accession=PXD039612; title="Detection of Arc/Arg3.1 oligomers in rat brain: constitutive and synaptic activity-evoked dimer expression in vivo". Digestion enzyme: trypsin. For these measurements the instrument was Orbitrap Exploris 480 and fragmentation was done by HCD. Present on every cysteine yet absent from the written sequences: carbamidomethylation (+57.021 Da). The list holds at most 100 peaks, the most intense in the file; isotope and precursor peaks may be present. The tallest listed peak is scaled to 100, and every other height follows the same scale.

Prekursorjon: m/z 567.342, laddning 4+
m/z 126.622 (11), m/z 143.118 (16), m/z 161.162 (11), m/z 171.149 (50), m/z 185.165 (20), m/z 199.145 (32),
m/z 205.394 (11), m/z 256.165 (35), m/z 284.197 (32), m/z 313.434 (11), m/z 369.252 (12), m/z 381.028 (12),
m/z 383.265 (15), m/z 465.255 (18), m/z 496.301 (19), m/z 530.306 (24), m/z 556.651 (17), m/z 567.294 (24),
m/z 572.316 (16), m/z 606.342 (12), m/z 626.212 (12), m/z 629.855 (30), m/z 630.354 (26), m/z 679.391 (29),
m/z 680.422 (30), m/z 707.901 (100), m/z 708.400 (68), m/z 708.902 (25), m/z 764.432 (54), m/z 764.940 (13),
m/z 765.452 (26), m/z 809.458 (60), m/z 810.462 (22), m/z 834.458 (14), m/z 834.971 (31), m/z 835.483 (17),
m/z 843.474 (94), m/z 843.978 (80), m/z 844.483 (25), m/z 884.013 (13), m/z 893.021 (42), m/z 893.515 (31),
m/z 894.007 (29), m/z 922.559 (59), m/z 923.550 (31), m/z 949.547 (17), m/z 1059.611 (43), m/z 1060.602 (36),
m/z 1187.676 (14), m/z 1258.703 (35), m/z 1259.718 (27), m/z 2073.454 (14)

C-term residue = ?
Arginine, symbol R.

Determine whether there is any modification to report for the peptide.
No reportable modification.

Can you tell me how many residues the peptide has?
Its length is 22 residues.

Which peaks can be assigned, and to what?
171.149 = a2, 199.145 = b2, 256.165 = b3, 284.197 = int. GLL, 369.252 = b4, 383.265 = int. VGLL, 496.301 = y4, 530.306 = y9++, 629.855 = y11++, 630.354 = y11++ isotope, 679.391 = y12++, 680.422 = y6, 707.901 = y13++, 708.400 = y13++ isotope, 708.902 = y13++ 2nd isotope, 764.432 = y14++, 764.940 = y14++ isotope, 809.458 = y7, 810.462 = y7 isotope, 834.458 = y16-H2O++, 834.971 = y16-NH3++, 843.474 = y16++, 843.978 = y16++ isotope, 844.483 = y16++ 2nd isotope, 884.013 = y17-H2O++, 893.021 = y17++, 893.515 = y17++ isotope, 922.559 = y8, 949.547 = y18++, 1059.611 = y9, 1187.676 = y10, 1258.703 = y11, 1259.718 = y11 isotope

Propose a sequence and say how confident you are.
  VVGLLVGTLGVAQHLEALAHLR (prob. 99%)